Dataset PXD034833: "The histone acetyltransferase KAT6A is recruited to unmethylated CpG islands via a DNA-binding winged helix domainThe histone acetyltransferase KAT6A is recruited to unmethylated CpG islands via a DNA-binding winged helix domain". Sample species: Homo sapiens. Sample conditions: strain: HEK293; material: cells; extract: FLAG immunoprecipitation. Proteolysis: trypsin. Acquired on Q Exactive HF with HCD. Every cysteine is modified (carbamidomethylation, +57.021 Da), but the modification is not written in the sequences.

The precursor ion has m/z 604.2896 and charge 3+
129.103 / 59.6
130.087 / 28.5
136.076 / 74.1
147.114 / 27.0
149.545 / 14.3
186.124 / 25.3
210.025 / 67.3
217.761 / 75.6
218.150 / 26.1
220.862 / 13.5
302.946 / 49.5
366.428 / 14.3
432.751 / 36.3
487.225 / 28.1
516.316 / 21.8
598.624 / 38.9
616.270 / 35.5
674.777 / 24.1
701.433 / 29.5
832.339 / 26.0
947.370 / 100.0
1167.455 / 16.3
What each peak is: 129.103 [y1-18] | 130.087 [y1-17] | 136.076 [imm Y] | 147.114 [y1] | 186.124 [int. GK] | 218.150 [y2] | 432.751 [y8^2] | 487.225 [b4] | 516.316 [y5] | 598.624 [p-17^3] | 616.270 [b5] | 701.433 [y7] | 832.339 [b7] | 947.370 [b8] | 1167.455 [b10]
What it could be:
- RSNEETDDYGKAQVAK, almost certain, 99%
PTMs: none
Bond coverage: 9 of 15
Source protein: Cyclin-dependent kinase 12 (CDK12, Q9NYV4)
Organism: Homo sapiens
Order not shown by the fragments: R1-E4, T6-D7, A12-V14